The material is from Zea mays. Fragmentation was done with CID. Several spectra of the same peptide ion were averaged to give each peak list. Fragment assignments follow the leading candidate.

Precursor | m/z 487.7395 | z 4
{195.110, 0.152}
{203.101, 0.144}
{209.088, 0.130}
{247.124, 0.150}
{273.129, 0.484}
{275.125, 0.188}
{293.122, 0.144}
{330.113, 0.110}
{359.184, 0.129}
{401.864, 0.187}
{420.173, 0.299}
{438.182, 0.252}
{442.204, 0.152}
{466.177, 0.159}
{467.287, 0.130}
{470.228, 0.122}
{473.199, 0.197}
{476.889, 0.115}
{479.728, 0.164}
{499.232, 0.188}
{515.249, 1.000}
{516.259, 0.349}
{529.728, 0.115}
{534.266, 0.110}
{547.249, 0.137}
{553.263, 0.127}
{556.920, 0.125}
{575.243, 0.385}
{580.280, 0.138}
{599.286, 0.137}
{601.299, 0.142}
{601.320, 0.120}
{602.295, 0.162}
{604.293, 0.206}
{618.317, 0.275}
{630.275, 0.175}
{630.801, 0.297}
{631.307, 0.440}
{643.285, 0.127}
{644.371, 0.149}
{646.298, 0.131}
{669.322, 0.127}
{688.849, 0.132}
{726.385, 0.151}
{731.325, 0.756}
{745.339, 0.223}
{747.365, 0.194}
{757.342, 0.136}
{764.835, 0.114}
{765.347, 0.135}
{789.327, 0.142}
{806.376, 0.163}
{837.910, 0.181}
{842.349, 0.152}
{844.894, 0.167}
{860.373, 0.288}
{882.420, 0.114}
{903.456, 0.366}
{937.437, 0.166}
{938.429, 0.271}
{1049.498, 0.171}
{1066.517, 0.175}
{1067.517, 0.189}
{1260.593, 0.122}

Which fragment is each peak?
631.307 → y10++ 13C
575.243 → b4
903.456 → y7
420.173 → b3-H2O
630.801 → y10++
618.317 → y5
438.182 → b3
745.339 → b6
604.293 → y14+++
747.365 → y12-NH3++
1067.517 → y8 13C
275.125 → b2
401.864 → y9+++
1066.517 → y8
1049.498 → y8-NH3
602.295 → y9++
247.124 → a2
601.299 → y5-NH3
547.249 → a4
1260.593 → y10
882.420 → b7

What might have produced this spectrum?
{"HHYHLGHYERPPYNK": "very high"}